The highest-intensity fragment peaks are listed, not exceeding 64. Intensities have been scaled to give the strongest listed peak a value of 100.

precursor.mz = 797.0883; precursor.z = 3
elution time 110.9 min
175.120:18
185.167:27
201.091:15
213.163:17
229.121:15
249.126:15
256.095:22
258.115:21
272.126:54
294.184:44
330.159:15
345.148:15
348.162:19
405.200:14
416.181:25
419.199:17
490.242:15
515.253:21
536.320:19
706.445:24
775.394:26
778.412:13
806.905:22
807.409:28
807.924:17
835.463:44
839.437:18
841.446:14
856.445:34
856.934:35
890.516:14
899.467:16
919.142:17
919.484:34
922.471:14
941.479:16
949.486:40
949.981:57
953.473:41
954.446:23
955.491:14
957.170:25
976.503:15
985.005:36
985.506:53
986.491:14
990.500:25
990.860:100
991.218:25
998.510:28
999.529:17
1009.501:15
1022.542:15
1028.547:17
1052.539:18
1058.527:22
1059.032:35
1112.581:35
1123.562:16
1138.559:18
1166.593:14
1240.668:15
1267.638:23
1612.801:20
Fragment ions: none
Leading candidate: no confident match

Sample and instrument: Species sampled: Homo sapiens. Sample conditions: strain: HK-2; material: cells. Proteins were digested with trypsin. For these measurements the instrument was Q Exactive and fragmentation was done by HCD.